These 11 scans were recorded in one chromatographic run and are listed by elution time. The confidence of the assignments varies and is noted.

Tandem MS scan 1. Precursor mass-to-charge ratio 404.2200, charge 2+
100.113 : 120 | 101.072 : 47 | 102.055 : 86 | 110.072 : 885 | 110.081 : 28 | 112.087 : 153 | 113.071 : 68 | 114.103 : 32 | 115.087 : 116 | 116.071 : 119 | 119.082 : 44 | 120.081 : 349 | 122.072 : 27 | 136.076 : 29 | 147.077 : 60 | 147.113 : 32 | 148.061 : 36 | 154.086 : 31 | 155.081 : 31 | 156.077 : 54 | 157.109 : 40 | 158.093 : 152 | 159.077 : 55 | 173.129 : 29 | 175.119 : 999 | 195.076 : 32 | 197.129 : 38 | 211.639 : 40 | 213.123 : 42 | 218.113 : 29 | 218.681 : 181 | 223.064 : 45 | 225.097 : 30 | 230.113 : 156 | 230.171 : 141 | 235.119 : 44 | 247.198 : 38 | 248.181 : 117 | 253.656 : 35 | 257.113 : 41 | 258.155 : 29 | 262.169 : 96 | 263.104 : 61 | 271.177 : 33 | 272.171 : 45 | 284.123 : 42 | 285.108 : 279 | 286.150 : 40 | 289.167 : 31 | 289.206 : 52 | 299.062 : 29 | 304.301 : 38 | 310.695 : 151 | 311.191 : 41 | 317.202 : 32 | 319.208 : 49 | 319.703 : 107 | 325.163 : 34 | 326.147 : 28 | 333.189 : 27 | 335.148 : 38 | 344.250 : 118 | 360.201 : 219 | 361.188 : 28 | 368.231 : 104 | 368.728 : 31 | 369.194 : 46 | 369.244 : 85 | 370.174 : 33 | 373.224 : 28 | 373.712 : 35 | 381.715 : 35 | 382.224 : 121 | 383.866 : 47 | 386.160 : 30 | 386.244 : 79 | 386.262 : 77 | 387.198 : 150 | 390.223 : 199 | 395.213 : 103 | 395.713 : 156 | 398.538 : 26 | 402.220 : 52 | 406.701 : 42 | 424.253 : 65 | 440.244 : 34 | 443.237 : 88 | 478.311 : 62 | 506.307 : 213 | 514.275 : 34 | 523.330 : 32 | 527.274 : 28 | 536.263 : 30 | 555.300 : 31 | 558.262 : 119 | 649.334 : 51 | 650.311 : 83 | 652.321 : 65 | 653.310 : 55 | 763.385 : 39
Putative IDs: not identified

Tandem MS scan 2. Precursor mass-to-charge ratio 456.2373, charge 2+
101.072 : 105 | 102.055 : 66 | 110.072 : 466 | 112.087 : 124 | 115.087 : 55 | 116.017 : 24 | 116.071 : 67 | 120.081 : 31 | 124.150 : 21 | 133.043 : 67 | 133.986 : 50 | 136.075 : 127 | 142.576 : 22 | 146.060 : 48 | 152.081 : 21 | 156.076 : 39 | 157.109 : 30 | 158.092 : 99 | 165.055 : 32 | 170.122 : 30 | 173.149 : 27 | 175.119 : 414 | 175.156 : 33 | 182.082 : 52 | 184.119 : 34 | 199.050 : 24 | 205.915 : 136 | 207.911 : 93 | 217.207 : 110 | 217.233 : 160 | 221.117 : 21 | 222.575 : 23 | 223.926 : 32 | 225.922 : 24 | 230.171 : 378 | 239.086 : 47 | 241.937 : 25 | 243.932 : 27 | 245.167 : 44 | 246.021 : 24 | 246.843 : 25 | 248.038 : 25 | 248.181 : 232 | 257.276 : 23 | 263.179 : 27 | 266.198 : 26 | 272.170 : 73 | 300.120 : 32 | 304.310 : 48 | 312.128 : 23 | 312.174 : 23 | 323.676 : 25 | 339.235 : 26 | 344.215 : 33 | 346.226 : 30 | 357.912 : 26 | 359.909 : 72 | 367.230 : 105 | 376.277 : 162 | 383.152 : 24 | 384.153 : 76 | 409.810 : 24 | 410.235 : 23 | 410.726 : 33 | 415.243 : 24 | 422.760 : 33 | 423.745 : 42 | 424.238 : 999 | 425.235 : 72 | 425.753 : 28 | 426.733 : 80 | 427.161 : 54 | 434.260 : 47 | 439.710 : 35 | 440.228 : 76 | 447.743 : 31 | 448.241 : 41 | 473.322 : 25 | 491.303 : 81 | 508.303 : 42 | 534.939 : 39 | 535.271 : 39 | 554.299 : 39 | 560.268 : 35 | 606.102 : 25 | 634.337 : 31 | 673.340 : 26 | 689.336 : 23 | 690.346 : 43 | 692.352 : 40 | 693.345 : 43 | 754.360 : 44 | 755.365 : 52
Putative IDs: unknown

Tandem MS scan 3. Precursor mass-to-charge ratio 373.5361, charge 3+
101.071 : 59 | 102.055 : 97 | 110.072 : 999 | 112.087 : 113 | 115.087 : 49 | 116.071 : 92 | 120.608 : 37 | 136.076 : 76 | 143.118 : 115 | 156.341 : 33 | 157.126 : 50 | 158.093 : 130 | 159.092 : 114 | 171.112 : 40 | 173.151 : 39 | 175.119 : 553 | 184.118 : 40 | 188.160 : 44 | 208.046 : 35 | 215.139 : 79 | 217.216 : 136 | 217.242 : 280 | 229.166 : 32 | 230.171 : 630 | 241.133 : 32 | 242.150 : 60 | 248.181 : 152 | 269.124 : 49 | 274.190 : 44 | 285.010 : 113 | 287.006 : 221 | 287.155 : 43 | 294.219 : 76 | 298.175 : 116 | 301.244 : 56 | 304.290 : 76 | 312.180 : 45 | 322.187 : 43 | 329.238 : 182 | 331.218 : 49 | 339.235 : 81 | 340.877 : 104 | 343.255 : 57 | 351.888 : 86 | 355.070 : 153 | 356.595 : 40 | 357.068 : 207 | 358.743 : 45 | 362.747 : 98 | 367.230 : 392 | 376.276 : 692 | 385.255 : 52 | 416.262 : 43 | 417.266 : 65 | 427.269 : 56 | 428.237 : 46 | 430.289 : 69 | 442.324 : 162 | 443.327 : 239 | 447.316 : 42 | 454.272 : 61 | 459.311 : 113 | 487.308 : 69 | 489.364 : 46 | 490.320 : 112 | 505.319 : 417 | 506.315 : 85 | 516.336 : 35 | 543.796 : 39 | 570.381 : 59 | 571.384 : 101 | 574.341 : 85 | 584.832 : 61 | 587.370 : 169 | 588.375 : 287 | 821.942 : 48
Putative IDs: no reliable match

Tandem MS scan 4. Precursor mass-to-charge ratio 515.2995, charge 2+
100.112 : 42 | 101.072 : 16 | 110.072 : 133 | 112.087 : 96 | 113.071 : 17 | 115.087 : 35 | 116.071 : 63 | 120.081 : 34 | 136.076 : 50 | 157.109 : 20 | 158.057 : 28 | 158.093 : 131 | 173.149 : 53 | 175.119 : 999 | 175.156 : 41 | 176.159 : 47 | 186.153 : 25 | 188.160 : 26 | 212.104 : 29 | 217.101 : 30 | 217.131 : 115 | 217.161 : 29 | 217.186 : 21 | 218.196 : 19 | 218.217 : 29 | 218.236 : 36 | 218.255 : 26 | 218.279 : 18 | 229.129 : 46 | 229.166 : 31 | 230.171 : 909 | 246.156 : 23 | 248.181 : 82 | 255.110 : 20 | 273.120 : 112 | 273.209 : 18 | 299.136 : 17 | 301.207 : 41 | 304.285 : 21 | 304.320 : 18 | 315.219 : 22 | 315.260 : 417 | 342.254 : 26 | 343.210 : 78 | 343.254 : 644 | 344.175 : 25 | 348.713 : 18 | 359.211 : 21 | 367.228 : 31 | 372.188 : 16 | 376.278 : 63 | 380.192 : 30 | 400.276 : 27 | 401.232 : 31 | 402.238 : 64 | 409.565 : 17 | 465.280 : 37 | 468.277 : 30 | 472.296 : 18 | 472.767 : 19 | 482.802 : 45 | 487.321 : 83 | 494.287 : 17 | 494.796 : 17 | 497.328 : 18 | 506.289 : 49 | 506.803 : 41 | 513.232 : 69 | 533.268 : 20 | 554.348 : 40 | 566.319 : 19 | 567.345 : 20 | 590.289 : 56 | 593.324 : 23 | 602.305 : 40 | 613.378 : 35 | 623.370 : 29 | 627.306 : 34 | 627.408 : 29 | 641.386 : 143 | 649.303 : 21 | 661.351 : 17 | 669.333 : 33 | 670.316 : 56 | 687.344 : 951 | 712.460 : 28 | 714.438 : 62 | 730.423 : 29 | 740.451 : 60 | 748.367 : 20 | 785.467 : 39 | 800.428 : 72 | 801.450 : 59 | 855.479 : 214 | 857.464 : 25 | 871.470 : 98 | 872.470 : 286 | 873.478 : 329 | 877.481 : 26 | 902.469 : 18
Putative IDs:
  [+229.1629]-LPGGSVDR: 0.95
Modified residues: a TMT 6/10/11-plex tag on the N-terminus | Monoisotopic mass: 1028.5817 Da | Stretches of unproven order: none
Annotation:
| m/z | ion |
|---|---|
| 112.087 | imm. R-NH3 |
| 157.109 | y1-H2O+ |
| 158.093 | y1-NH3+ |
| 175.119 | y1+ |
| 212.104 | int(PGG) |
| 230.171 | tag ion |
| 273.120 | y2-NH3+ |
| 299.136 | int(PGGS) |
| 315.260 | a1+ |
| 343.254 | b1+ |
| 344.175 | y7++ |
| 372.188 | y3-NH3+ |
| 497.328 | b3+ |
| 506.289 | precursor-H2O++ |
| 513.232 | int(PGGSVD) |
| 533.268 | y5+ |
| 554.348 | b4+ |
| 590.289 | y6+ |
| 623.370 | b5-H2O+ |
| 641.386 | b5+ |
| 669.333 | y7-H2O+ |
| 670.316 | y7-NH3+ |
| 687.344 | y7+ |
| 712.460 | a6+ |
| 740.451 | b6+ |
| 855.479 | b7+ |

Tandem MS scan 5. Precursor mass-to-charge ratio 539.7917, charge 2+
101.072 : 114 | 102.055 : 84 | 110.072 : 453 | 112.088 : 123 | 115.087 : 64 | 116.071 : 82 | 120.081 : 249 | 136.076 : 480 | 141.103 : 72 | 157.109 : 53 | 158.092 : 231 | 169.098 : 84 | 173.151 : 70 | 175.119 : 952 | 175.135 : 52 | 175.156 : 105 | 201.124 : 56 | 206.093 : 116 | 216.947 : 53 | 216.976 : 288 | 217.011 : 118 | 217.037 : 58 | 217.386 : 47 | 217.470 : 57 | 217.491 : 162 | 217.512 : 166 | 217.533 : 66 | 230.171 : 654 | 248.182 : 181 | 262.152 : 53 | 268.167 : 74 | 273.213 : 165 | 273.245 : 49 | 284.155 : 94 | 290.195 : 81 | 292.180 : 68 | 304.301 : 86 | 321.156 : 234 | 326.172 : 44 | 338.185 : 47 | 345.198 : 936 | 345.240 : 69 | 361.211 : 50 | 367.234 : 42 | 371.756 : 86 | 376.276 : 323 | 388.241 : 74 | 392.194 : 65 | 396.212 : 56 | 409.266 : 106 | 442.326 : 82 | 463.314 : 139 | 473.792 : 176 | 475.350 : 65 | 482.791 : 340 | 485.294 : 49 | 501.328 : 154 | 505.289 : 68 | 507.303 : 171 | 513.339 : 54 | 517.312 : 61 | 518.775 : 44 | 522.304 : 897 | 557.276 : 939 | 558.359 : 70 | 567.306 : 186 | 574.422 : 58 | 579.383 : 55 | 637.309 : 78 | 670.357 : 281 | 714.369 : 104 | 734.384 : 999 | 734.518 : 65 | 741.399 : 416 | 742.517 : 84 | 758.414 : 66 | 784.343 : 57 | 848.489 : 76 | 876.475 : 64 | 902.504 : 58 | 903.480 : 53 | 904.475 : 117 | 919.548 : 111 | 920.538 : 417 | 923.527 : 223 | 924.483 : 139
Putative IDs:
  [+229.1629]-DPDIAYR: 0.55
  something else: 0.45
Annotation:
| m/z | ion |
|---|---|
| 112.088 | imm. R-NH3 |
| 136.076 | imm. Y |
| 157.109 | y1-H2O+ |
| 158.092 | y1-NH3+ |
| 175.119 | y1+ |
| 230.171 | tag ion |
| 321.156 | y2-NH3+ |
| 326.172 | int(PDI) |
| 338.185 | y2+ |
| 345.198 | b1+ |
| 392.194 | y3-NH3+ |
| 522.304 | y4+ |
| 557.276 | b3+ |
| 670.357 | b4+ |
| 734.384 | y6+ |
| 741.399 | b5+ |

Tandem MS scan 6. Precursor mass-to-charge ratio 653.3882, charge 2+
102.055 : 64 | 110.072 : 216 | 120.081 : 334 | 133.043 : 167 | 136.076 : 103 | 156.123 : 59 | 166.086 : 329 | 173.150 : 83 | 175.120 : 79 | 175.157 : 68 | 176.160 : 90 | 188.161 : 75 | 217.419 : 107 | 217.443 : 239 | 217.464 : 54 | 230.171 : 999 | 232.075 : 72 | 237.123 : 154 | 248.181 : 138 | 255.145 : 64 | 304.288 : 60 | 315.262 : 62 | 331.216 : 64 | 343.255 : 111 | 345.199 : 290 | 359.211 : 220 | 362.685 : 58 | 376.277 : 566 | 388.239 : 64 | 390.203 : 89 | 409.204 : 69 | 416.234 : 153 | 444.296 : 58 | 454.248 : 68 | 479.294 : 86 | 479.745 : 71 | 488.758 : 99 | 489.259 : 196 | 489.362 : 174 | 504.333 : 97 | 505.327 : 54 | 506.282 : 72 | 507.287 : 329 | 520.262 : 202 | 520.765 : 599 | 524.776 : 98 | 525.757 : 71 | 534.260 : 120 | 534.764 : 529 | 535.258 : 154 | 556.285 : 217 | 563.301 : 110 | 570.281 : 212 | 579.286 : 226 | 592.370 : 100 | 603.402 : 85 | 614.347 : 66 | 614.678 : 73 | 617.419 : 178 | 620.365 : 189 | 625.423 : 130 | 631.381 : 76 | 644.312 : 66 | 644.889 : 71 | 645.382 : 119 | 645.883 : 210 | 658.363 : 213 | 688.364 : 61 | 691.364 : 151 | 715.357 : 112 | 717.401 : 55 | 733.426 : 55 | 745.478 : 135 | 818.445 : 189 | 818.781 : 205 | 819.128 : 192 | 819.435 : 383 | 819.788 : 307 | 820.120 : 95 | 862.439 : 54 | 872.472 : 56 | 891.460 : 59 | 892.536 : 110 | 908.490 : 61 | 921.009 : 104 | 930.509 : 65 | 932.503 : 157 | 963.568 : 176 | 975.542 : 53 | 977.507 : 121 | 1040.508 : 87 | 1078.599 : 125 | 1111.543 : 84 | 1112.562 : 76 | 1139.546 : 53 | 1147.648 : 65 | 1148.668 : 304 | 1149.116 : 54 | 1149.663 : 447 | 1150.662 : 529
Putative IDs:
  [+229.1629]-TLEDLEK[+229.1629]: 0.35
  [+229.1629]-TLEDIEK[+229.1629]: 0.25
  something else: 0.40
These differ only by I and L, which have the same mass.
Annotation for the first candidate:
| m/z | ion |
|---|---|
| 102.055 | imm. E |
| 230.171 | tag ion |
| 331.216 | b1+ |
| 376.277 | y1+ |
| 444.296 | b2+ |
| 505.327 | y2+ |
| 688.364 | b4+ |
| 733.426 | y4+ |
| 930.509 | b6+ |
| 975.542 | y6+ |

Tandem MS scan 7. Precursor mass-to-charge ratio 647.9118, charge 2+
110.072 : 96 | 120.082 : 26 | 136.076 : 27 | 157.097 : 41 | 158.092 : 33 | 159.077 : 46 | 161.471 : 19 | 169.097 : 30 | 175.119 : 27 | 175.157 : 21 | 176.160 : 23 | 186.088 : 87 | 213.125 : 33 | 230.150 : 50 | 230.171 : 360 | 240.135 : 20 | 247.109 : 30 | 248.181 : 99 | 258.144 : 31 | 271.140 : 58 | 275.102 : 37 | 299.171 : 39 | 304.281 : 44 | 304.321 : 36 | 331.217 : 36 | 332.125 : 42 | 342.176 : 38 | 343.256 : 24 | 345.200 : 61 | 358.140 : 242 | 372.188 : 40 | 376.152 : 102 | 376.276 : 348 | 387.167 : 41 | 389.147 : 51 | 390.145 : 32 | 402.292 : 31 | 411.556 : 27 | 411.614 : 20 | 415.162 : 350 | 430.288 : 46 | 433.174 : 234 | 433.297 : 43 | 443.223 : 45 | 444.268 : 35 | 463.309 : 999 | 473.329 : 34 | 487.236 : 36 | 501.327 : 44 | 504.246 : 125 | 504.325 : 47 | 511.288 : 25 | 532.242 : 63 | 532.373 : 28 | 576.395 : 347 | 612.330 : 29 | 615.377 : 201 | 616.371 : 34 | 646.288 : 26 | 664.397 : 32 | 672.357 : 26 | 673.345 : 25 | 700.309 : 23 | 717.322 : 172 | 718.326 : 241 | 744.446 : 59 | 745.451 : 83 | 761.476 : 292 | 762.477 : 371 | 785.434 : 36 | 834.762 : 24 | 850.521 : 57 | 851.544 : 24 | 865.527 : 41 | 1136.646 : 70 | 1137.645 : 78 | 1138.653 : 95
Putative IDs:
  [+229.1629]-TVAYVVGK[+229.1629]: 0.85
  something else: 0.15
Modified residues: a TMT 6/10/11-plex tag on the N-terminus and a TMT 6/10/11-plex tag on K8 | Monoisotopic mass: 1293.8062 Da | Stretches of unproven order: none
Annotation:
| m/z | ion |
|---|---|
| 136.076 | imm. Y |
| 230.171 | tag ion |
| 331.217 | b1+ |
| 376.276 | y1+ |
| 402.292 | a2+ |
| 430.288 | b2+ |
| 433.297 | y2+ |
| 473.329 | a3+ |
| 501.327 | b3+ |
| 532.373 | y3+ |
| 664.397 | b4+ |
| 745.451 | b5-H2O+ |
| 865.527 | y6+ |

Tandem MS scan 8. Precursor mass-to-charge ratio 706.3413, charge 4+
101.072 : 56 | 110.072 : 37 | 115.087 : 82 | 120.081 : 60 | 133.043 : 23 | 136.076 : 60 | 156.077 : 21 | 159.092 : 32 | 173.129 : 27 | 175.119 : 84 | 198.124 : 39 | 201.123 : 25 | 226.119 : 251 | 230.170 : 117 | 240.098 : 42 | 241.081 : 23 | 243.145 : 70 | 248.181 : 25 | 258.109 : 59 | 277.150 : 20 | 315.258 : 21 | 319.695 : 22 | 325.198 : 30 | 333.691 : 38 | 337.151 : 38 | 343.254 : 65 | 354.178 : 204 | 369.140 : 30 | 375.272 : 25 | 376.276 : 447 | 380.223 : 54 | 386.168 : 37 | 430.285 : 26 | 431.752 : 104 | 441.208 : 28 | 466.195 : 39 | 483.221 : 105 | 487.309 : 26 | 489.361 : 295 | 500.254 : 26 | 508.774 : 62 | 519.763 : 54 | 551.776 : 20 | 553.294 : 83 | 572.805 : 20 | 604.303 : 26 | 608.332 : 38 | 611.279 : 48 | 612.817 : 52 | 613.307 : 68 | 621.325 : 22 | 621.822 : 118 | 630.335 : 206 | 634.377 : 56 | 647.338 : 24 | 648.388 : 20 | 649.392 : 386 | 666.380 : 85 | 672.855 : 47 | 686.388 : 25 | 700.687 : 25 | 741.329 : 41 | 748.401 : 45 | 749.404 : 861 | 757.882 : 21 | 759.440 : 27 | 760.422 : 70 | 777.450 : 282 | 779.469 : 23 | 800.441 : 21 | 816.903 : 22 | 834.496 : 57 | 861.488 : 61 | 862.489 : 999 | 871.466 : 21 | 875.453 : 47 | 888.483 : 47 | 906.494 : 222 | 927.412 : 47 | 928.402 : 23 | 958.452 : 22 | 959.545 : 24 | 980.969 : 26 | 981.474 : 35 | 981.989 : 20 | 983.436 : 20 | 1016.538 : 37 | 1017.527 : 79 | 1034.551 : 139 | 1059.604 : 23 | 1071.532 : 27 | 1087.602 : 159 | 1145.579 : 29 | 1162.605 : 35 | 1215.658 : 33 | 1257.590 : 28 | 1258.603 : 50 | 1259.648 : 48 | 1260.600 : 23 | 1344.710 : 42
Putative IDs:
  [+229.1629]-HGEIITVLDDSDANWWEGENHR: 0.35
  something else: 0.65
Annotation:
| m/z | ion |
|---|---|
| 110.072 | imm. H |
| 159.092 | imm. W |
| 175.119 | y1+ |
| 230.170 | tag ion |
| 277.150 | b3++ |
| 333.691 | b4++ |
| 431.752 | b6-H2O++ |
| 553.294 | b3+ |
| 666.380 | b4+ |
| 741.329 | y6+ |
| 779.469 | b5+ |
| 862.489 | b6-H2O+ |
| 927.412 | y7+ |

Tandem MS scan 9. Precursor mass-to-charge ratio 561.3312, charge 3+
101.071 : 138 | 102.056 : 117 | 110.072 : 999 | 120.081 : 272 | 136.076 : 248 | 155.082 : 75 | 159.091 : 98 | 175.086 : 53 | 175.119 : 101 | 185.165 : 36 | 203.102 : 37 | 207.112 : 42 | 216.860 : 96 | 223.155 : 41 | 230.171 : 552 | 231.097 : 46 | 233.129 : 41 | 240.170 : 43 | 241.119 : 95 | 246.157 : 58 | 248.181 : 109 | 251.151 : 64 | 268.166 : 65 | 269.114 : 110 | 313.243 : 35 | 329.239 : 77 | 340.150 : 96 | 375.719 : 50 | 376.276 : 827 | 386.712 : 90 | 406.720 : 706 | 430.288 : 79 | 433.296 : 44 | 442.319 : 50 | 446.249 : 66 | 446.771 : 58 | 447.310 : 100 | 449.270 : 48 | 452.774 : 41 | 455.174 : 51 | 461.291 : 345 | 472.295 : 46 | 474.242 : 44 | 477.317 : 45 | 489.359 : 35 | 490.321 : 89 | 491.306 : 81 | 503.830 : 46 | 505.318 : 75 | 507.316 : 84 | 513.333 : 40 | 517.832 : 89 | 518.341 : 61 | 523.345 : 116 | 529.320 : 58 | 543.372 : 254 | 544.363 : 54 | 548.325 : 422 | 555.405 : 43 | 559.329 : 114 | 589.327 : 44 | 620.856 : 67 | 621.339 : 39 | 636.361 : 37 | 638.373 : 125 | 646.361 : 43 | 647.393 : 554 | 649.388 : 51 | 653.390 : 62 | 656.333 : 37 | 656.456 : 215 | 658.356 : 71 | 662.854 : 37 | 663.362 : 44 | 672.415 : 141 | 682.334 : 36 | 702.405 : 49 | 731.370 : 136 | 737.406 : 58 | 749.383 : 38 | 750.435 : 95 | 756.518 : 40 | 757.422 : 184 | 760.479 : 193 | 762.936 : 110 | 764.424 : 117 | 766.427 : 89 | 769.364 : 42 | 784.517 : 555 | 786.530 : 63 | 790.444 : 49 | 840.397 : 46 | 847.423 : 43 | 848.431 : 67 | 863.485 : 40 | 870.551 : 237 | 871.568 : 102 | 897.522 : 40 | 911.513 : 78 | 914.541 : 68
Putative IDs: no peptide assigned

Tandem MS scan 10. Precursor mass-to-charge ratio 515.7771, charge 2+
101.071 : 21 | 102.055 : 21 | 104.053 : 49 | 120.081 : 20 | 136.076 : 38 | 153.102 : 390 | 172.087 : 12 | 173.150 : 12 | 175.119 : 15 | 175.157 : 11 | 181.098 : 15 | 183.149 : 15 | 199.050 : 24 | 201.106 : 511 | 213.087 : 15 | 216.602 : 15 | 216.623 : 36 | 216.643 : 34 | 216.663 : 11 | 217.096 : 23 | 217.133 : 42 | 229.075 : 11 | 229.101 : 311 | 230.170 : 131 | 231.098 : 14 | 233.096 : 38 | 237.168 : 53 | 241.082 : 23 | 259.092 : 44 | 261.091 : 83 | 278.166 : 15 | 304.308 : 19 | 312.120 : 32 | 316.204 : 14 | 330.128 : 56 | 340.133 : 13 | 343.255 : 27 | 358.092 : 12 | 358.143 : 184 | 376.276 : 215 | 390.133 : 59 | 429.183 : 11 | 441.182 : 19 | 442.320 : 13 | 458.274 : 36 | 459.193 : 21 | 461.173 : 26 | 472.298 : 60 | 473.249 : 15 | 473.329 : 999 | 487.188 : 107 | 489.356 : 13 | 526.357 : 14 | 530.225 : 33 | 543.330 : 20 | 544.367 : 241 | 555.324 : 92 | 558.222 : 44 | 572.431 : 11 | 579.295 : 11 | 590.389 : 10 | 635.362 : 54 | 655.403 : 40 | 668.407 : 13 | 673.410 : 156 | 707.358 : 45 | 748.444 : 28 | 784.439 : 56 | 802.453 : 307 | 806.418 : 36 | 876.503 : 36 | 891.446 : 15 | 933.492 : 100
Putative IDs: unidentified

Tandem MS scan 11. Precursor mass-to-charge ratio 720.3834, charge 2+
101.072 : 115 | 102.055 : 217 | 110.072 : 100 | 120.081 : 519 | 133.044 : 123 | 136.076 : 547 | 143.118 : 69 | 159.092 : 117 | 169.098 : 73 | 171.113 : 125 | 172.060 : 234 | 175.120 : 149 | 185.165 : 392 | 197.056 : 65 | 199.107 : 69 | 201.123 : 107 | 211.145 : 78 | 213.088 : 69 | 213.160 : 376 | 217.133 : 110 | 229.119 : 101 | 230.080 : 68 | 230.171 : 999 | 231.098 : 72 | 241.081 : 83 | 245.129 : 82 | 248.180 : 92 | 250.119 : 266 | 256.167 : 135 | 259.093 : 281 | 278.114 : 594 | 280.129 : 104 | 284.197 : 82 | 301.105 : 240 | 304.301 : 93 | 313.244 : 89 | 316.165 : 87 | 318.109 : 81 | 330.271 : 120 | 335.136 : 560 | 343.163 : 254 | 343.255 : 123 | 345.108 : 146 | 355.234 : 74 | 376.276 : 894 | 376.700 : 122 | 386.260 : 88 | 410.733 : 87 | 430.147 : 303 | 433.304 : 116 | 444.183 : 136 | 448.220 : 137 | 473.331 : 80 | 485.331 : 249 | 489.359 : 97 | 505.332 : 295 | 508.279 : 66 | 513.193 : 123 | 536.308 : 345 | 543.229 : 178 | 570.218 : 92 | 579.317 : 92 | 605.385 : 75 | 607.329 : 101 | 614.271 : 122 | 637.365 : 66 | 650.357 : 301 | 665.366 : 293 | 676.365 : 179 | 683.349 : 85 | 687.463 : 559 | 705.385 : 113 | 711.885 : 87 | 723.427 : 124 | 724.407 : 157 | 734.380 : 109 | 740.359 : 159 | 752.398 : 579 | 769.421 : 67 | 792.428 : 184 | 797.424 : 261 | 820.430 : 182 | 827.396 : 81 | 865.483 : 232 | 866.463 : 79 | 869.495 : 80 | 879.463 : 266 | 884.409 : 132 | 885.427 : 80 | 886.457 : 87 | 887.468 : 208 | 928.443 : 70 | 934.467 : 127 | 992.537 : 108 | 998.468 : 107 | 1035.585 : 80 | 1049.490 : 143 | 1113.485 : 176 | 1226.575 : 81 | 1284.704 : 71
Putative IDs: unidentified

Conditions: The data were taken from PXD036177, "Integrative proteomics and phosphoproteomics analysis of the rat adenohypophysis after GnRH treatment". organism=Rattus norvegicus. Recorded for this sample: material: adenohypophysis; multiplexed conditions: negative control and GnRH (gonadorelin) treated. The protease here was trypsin. Setup: Q Exactive HF, HCD.